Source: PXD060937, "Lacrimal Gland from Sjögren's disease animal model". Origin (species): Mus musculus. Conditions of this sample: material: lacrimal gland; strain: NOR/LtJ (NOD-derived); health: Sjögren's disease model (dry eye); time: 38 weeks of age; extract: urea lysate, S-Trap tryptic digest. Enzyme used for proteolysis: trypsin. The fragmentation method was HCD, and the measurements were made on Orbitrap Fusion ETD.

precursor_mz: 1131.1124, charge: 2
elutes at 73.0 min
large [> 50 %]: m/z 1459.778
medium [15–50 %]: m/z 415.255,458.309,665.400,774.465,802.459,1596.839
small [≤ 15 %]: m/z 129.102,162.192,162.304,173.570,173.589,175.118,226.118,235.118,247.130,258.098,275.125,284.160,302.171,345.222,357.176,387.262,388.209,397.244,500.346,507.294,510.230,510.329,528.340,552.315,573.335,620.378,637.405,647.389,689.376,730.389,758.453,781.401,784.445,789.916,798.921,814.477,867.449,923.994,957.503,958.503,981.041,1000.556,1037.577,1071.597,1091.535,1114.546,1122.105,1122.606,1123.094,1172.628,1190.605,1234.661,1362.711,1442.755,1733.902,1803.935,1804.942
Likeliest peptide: STLLIHHPQYAWLQDLGLR
Match confidence: 99%
Close rivals: none close
PTMs: none
Precursor error: -0.6 ppm
Intensity explained: 85%
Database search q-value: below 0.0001
Source protein: Alpha-aminoadipic semialdehyde dehydrogenase (Aldh7a1, Q9DBF1)
Location: 30-48
Organism: Mus musculus
Matched peaks: 175.118 is y1 +R, 345.222 is y3 +GL, 458.309 is y4 +L, 573.335 is y5 +D, 814.477 is y7 +LQ, 1000.556 is y8 +W, 1071.597 is y9 +A, 1234.661 is y10 +Y, 1362.711 is y11 +Q, 1459.778 is y12 +P, 730.389 is y12(2+), 1596.839 is y13 +H, 798.921 is y13(2+), 1733.902 is y14 +H, 867.449 is y14(2+), 923.994 is y15(2+) +I, 302.171 is b3 +STL, 415.255 is b4 +L, 528.340 is b5 +I, 665.400 is b6 +H, 802.459 is b7 +H, 1803.935 is b15, 1442.755 is y12-NH3, 789.916 is y13-H2O(2+), 284.160 is b3-H2O, 397.244 is b4-H2O, 510.329 is b5-H2O, 647.389 is b6-H2O, 784.445 is b7-H2O, 1172.628 is b10-H2O, 387.262 is a4, 500.346 is a5, 637.405 is a6, 774.465 is a7, 1122.105 is precursor-H2O(2+), 1122.606 is precursor-NH3(2+), 226.118 is PQ internal, 235.118 is HP internal, 247.130 is HH-CO internal, 275.125 is HH internal, 357.176 is LQD internal, 388.209 is IHH internal, 1804.942 is b15 iso1